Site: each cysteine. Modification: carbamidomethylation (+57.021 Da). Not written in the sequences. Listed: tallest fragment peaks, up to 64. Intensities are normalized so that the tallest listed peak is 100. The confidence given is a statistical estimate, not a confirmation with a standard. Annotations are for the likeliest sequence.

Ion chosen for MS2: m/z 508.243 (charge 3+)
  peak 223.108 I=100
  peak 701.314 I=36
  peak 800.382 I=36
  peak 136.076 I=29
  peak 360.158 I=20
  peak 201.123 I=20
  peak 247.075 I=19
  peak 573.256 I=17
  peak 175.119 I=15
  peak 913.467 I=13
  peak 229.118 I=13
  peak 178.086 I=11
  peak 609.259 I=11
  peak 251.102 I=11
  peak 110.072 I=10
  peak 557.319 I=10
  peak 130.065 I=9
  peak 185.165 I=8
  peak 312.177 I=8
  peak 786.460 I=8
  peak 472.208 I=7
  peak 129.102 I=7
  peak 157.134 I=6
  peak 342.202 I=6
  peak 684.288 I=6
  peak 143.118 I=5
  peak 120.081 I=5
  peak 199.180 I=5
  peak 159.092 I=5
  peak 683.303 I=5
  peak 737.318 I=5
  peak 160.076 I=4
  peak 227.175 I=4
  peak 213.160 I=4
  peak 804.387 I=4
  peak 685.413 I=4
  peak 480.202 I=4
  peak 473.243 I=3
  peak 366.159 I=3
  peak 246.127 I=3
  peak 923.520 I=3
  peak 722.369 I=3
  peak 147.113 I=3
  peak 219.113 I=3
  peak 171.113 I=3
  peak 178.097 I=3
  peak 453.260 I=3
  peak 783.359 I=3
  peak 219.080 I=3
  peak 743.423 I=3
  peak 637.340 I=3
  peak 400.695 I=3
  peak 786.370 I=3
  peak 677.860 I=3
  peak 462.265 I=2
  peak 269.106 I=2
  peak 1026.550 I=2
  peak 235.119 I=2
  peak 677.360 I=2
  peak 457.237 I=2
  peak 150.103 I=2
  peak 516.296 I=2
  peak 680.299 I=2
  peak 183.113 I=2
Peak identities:
y1 175.119
y2 312.177
y3 472.208
y4 573.256
y5 701.314
y6 800.382
y6^2+ 400.695
y7 913.467
y7^2+ 457.237
y8 1026.550
b2 251.102
y5-H2O 683.303
y5-NH3 684.288
y6-NH3 783.359
a2 223.108
internal LV-CO 185.165
internal LL-CO 199.180
internal DL-CO 201.123
internal LV 213.160
internal MD-CO 219.080
internal LL 227.175
internal DL 229.118
internal MD 247.075
internal DLL 342.202
internal MDL 360.158
internal MDLL 473.243
immonium H 110.072
immonium Y 136.076
Plausible peptides:
- SYMDLLVQTCHR, secure
Mods: only the fixed ones
Calculated mass: 1521.7068 Da
Bonds covered: 9 of 11
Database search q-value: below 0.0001
Residues the ladder does not order: S1-Y2, M3-D4

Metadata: Species sampled: Dicentrarchus labrax. Experimental condition: material: liver; time: 85 days of feeding. The protease used was trypsin. Instrument used: Q Exactive.